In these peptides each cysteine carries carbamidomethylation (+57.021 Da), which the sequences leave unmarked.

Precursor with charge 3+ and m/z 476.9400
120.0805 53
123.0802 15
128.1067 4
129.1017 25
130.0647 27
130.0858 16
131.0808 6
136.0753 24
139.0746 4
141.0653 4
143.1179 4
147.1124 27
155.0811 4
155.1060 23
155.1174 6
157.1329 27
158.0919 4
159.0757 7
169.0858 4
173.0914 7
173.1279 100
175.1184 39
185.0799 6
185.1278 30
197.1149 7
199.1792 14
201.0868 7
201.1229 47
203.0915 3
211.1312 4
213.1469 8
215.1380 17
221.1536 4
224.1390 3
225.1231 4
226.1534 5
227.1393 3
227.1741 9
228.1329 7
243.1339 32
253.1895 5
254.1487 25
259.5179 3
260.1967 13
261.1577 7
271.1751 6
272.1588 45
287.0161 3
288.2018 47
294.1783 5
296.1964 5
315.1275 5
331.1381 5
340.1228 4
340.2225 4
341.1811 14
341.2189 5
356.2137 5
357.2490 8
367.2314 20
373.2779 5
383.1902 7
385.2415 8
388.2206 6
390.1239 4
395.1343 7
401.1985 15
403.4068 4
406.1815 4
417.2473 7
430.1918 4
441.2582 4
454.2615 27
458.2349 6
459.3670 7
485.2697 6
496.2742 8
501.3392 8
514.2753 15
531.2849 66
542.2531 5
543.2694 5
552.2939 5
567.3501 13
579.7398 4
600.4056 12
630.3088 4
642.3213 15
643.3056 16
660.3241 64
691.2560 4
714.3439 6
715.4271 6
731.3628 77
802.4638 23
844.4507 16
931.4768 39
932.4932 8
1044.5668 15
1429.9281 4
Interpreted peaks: [(175.1184, "y(1) +R"), (288.2018, "y(2) +I"), (417.2473, "y(3) +E"), (531.2849, "y(4) +N"), (660.3241, "y(5) +E"), (731.3628, "y(6) +A"), (844.4507, "y(7) +L"), (931.4768, "y(8) +S"), (1044.5668, "y(9) +L"), (201.1229, "b(2) +SL"), (272.1588, "b(3) +A"), (385.2415, "b(4) +I"), (158.0919, "y(1)-NH3"), (271.1751, "y(2)-NH3"), (642.3213, "y(5)-H2O"), (643.3056, "y(5)-NH3"), (714.3439, "y(6)-NH3"), (514.2753, "y(9)-NH3(2+)"), (254.1487, "b(3)-H2O"), (367.2314, "b(4)-H2O"), (567.3501, "b(6)-H2O"), (173.1279, "a(2)"), (357.2490, "a(4)"), (157.1329, "int(LA-CO)"), (173.0914, "int(AE-CO)"), (185.1278, "int(LA)"), (199.1792, "int(IL-CO)"), (201.0868, "int(AE)"), (215.1380, "int(EI-CO)"), (225.1231, "int(EI-H2O)"), (227.1741, "int(IL)"), (243.1339, "int(EI)"), (315.1275, "int(AEN)"), (401.1985, "int(SLAE)")]
Peptide matches:
#1 SLAILSLAENEIR	confident
Modified residues: none; Formula: C62H109N17O21; Precursor error: -0.2 ppm; Explained intensity: 60%; Bond coverage: 11 of 12; Protein match: Centrosomal protein of 97 kDa (CEP97, Q8IW35); Residues: 171-183; Observed mass: 1427.798 Da; Stretches of unproven order: S1-L2

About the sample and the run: The sample derives from Homo sapiens. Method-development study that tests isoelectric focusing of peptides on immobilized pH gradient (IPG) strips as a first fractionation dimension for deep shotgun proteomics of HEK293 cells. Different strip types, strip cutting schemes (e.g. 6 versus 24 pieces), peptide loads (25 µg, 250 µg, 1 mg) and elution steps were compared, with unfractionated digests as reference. The sample: run type: fraction series; strain: HEK293; material: cells; dose: 1 mg peptide; fraction: 02. Enzymatic digestion was performed using trypsin. Peptides were fragmented with HCD.